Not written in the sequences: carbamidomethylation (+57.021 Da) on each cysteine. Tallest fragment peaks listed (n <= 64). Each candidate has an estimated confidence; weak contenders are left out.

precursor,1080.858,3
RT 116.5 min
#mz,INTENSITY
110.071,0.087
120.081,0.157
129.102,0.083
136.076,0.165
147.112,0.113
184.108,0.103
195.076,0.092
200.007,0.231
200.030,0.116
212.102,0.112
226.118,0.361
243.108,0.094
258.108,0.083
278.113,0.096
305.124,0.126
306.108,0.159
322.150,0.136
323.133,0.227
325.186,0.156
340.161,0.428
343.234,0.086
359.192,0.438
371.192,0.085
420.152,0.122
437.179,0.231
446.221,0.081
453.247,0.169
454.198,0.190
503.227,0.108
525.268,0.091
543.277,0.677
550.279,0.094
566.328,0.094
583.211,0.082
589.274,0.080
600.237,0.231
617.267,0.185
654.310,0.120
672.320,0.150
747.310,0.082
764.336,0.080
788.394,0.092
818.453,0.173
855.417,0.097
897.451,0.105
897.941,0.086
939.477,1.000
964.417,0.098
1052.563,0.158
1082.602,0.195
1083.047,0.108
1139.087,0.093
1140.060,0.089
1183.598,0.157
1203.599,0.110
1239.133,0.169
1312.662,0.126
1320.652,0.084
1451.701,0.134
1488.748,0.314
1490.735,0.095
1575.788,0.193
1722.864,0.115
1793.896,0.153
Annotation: immonium H (110.071) | immonium F (120.081) | y1-H2O (129.102) | immonium Y (136.076) | y1 (147.112) | a2 (184.108) | b2-NH3 (195.076) | b2 (212.102) | PQ internal (226.118) | QN internal (243.108) | EQ internal (258.108) | NY internal (278.113) | b3-H2O (322.150) | b3-NH3 (323.133) | b3 (340.161) | y3 (359.192) | IEQ internal (371.192) | b4-NH3 (437.179) | y4 (446.221) | b4 (454.198) | PQNY internal (503.227) | y5-H2O (525.268) | y5 (543.277) | PAHMI internal (550.279) | a5 (589.274) | b5-NH3 (600.237) | b5 (617.267) | y6-H2O (654.310) | y6 (672.320) | b6-NH3 (747.310) | b6 (764.336) | y15++ (788.394) | y17++ (897.451) | y9 (939.477) | b8 (964.417) | y10 (1052.563) | y21++ (1139.087) | y11 (1183.598) | y22++ (1203.599) | y23++ (1239.133) | y24++ (1312.662) | y12 (1320.652) | y14 (1488.748) | y15 (1575.788) | y16 (1722.864) | y17 (1793.896)
Shortlist:
#1 NPQNYFAEIEQIAFSPAHMIPGIEPSPDK (prob. 0.99)
Modifications: none; Elemental formula: C147H218N36O45S; Share of listed intensity explained: 78%; From protein: Catalase core domain-containing protein (GEV33_012579, A0A8J6H8U8); Residues the ladder does not order: N1-P2, I9-I12, P16-A17, P21-I23, P27-D28

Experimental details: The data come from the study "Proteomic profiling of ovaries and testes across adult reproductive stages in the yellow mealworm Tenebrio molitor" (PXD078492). The sample analysed here came from Tenebrio molitor. Digest: trypsin. The spectra come from Q Exactive HF, and fragmentation was by HCD.